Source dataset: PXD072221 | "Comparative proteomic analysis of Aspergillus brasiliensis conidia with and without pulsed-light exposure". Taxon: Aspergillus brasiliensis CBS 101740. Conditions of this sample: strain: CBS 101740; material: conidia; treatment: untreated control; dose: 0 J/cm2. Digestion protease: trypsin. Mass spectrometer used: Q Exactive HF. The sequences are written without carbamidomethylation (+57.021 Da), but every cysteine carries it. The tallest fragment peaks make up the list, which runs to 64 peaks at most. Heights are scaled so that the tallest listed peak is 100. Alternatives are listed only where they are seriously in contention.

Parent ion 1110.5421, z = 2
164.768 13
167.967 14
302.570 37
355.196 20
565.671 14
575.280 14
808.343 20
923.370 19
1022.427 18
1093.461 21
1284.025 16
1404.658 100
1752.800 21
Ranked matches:
* IPSAVGYQPTLAVDMGGMQER	good
Molecular formula: C95H154N26O31S2; Monoisotopic mass: 2219.0715 Da; Mass error: -0.8 ppm; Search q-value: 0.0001; Organism: Aspergillus brasiliensis; Neutral mass: 2219.070 Da
Assigned peaks:
164.768 13 ?
167.967 14 ?
302.570 37 ?
355.196 20 int. PSAV
565.671 14 ?
575.280 14 int. PSAVGY
808.343 20 y7
923.370 19 y8
1022.427 18 y9
1093.461 21 ?
1284.025 16 ?
1404.658 100 y13
1752.800 21 y16